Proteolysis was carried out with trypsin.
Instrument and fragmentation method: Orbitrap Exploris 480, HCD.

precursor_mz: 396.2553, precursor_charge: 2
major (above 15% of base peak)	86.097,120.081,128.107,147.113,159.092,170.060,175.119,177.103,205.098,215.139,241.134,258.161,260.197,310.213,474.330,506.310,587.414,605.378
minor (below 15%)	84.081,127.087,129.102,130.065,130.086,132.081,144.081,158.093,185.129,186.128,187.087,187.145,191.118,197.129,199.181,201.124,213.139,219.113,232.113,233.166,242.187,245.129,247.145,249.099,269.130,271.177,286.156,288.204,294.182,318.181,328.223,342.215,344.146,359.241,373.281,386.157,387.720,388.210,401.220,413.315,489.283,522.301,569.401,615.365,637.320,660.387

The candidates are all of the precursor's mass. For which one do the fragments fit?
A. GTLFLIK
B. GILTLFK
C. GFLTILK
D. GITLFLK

Option C, GFLTILK.

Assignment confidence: confident
Fragment ions: imm(K-NH3) at 84.081, imm(L/I) at 86.097, imm(F) at 120.081, y1-H2O at 129.102, y1-NH3 at 130.086, y1 at 147.113, a2 at 177.103, b2-H2O at 187.087, int(LT-CO) at 187.145, int(LT-H2O) at 197.129, b2 at 205.098, int(LT) at 215.139, y2-H2O at 242.187, y2 at 260.197, int(LTI-H2O) at 310.213, b3 at 318.181, int(LTI) at 328.223, y3 at 373.281, b4-H2O at 401.220, y4 at 474.330, y5-H2O at 569.401, y5 at 587.414